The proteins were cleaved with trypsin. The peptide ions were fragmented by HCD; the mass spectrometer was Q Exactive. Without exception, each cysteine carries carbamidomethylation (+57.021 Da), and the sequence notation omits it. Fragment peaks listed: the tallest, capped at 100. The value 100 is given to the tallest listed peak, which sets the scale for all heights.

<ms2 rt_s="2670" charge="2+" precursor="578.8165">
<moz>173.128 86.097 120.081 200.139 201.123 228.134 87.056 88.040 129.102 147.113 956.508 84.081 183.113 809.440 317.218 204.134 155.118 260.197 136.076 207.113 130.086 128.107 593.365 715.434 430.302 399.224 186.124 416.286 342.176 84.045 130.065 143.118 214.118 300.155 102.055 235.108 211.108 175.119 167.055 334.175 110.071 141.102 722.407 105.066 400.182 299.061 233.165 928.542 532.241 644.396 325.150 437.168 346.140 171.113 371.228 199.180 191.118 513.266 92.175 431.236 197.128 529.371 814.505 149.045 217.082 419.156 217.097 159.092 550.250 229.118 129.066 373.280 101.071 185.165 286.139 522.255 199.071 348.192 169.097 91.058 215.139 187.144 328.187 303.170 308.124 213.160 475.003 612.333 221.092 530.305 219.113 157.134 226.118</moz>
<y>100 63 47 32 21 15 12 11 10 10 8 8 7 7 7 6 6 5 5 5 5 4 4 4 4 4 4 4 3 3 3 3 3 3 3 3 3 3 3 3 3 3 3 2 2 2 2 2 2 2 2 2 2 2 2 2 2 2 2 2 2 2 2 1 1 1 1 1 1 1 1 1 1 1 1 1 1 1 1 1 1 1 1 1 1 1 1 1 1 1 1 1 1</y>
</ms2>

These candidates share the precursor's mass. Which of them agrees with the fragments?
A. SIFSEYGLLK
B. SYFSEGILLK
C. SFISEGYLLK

Candidate A: SIFSEYGLLK. Matching b and y ions: 10 for A, 3 for B and 8 for C.

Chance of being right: 99%
Fragment ions: E-H2O immonium 84.045, K-NH3 immonium 84.081, L/I immonium 86.097, E immonium 102.055, F immonium 120.081, y1-H2O 129.102, y1-NH3 130.086, Y immonium 136.076, internal GL-CO 143.118, y1 147.113, internal GL 171.113, a2 173.128, b2-H2O 183.113, internal SE-H2O 199.071, b2 201.123, internal FS-CO 207.113, internal SE 217.082, internal FS-H2O 217.097, internal YG 221.092, internal FS 235.108, y2 260.197, internal YGL 334.175, b3 348.192, y3 373.280, y4 430.302, internal SEYG 437.168, y5 593.365, y6 722.407, y7 809.440, y8 956.508
Probable second peptide in the scan: NLNVADIVLGK (2+, m/z 578.34): y2 204.134, b2 228.134, y3 317.218, b3 342.176, y4 416.286, y5 529.371, y6 644.396, y7 715.434, y8 814.505, y9 928.542